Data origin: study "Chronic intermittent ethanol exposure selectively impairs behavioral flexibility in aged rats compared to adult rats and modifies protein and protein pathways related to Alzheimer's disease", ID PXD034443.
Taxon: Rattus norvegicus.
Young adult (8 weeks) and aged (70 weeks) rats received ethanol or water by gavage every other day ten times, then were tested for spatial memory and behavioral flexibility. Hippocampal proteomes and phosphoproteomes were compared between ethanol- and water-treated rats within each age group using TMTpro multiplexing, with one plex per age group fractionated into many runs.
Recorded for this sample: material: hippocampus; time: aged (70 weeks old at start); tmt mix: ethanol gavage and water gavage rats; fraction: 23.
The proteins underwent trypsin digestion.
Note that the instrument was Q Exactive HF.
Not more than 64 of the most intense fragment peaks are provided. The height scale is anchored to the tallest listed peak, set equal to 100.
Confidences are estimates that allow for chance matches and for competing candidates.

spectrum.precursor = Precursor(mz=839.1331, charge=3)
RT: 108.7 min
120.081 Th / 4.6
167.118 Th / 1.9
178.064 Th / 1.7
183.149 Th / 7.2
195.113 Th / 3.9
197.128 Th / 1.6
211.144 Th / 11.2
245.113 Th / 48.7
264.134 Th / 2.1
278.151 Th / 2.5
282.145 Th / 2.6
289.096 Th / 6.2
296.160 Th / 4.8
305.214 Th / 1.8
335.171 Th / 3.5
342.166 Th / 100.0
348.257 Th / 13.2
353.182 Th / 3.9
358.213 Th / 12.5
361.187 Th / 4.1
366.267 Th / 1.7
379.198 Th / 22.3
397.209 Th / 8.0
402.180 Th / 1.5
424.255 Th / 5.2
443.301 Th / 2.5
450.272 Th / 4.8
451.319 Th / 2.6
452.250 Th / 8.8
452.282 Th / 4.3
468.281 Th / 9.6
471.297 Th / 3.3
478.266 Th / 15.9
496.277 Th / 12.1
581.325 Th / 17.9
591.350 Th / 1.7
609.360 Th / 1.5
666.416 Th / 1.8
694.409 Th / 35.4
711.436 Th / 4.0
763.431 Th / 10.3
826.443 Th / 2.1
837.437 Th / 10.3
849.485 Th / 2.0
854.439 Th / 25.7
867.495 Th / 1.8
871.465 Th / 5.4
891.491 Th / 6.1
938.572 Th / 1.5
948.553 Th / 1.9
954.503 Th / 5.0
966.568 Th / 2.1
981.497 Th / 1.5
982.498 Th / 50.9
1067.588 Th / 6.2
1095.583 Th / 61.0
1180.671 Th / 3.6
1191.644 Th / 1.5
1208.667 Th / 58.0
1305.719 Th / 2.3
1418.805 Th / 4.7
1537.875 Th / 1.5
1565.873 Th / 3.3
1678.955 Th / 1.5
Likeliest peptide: (+304.21)-FELC(+57.02)QLLPLFLPPTTVPPE (very high)
Mods: a TMTpro tag on the N-terminus and carbamidomethylation on C4
Chemical formula: C114[13C]7H188N22[15N]2O31S
Calculated mass: 2514.3769 Da
Intensity explained: 79%
Backbone bonds with an ion: 13 of 18
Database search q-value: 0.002
Protein: Neurochondrin (Ncdn, O35095)
Residues: 238-256
Species: Rattus norvegicus
Cleavage: one end was not made by the enzyme
Ions assigned:
- 120.08: imm. F
- 167.12: internal-PP-28
- 183.15: internal-LP-28
- 195.11: internal-PP
- 197.13: internal-VP
- 211.14: internal-LP
- 245.11: y2
- 278.15: internal-PPT-18
- 289.10: internal-C(+57.02)Q
- 296.16: internal-PPT
- 305.21: cleaved tag
- 342.17: y3
- 358.21: internal-PLF
- 397.21: internal-PPTT
- 402.18: internal-LC(+57.02)Q
- 452.28: b1
- 471.30: internal-LPLF
- 496.28: internal-PPTTV
- 581.33: b2
- 666.42: a3
- 694.41: b3
- 826.44: a4
- 837.44: y8
- 854.44: b4
- 954.50: a5
- 982.50: b5
- 1067.59: a6
- 1095.58: b6
- 1180.67: a7
- 1191.64: b7-17
- 1208.67: b7
- 1305.72: b8
- 1418.81: b9
- 1537.88: a10
- 1565.87: b10
- 1678.96: b11